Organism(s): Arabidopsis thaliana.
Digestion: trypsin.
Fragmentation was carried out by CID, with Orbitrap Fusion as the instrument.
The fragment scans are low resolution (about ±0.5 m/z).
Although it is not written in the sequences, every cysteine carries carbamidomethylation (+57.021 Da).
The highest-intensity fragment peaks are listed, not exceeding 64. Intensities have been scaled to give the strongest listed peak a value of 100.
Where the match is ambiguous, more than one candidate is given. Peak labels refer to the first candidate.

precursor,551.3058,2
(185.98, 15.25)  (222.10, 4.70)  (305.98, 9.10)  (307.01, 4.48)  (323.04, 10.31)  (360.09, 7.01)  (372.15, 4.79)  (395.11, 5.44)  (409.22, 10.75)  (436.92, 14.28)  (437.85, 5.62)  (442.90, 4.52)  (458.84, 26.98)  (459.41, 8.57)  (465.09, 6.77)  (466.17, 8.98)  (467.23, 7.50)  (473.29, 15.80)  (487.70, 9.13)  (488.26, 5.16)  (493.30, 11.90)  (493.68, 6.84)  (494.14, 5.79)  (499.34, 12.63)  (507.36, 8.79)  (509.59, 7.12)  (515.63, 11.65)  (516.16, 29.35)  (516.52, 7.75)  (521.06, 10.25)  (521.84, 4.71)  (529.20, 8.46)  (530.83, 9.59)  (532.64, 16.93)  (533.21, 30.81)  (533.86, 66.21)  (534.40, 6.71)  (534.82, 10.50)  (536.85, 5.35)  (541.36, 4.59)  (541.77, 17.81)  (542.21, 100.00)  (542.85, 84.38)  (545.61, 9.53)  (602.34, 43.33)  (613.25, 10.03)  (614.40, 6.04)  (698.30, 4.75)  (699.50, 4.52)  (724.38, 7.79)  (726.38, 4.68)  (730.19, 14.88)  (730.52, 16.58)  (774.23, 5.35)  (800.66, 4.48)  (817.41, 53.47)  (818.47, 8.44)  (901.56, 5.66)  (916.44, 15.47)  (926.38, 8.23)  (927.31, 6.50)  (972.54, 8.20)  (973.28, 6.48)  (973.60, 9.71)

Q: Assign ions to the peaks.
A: 185.98 b2; 360.09 y3; 372.15 b4; 409.22 y7++; 458.84 y8++; 473.29 y4; 542.21 precursor-H2O++; 602.34 y5; 724.38 b7-H2O; 730.52 y6; 817.41 y7; 818.47 y7 M+1; 916.44 y8

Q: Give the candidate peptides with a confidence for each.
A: ANVSKELNAR
Estimated probability: 0.99
Next best: nothing close

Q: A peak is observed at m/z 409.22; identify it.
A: Peak m/z 409.22 -> y7++: the last 7 residues (SKELNAR), charge 2+.

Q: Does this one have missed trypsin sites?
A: missed=1; after K5.

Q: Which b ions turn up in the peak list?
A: b2 and b4.

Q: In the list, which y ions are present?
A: y3, y4, y5, y6, y7 and y8.